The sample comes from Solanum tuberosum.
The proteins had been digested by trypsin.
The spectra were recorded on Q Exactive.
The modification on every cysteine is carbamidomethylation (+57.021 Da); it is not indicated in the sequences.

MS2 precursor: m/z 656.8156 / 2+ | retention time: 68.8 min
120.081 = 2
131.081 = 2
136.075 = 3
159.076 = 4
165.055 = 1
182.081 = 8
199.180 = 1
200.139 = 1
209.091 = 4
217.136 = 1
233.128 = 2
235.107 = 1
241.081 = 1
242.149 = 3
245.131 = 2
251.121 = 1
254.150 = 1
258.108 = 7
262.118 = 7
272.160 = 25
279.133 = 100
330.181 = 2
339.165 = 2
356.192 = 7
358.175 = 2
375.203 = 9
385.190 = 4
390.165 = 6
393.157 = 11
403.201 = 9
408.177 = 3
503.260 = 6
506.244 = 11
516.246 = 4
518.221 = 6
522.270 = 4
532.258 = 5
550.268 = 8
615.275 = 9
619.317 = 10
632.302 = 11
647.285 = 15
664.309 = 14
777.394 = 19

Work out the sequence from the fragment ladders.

Precursor (2+) at m/z 656.8156: neutral mass 1311.617 Da.

y-ion ladder, read starting at the C-terminus, from H2O plus a proton (19.018):
y1 182.081: +163.063 = Y
y2 279.133: +97.052 = P
y3 408.177: +129.044 = E
Remainder from the last y ion to MH+: 904.45 = a stretch that the mass alone does not identify

From a start of one proton (1.007), the b ions read from the N-terminal end:
b2 159.076: +158.069 = a gap that may be A + S, or G + T (this step gives no order)
b3 272.160: +113.084 = L/I
b4 403.201: +131.041 = M
b5 550.268: +147.067 = F
b6 664.309: +114.041 = N
b7 777.394: +113.085 = L/I

The complement of y 408.177 lies 128.06 from b 777.394: Q

Reading, N- to C-terminus: {158.069}LMFNLQEPY (unresolved stretches are given as masses). I and L are not distinguished.

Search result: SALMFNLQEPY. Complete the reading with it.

Gap 158.069 -> SA (158.069)
Peptide mass: 1311.617 Da (calculated).

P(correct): 99%
Identified fragments: y1 +Y 182.081, y2 +P 279.133, y3 +E 408.177, b2 +SA 159.076, b3 +L 272.160, b4 +M 403.201, b5 +F 550.268, b6 +N 664.309, b7 +L 777.394, y3-H2O 390.165, y4-H2O 518.221, b3-H2O 254.150, b4-H2O 385.190, b5-H2O 532.258, b6-NH3 647.285, a2 131.081, a4 375.203, a5 522.270, internal LM-CO 217.136, internal LQ 242.149, internal LM 245.131, internal QE 258.108, internal FN 262.118, internal NLQ 356.192, internal MFN 393.157, internal FNLQ 503.260, internal LMFN 506.244, imm(F) 120.081, imm(Y) 136.075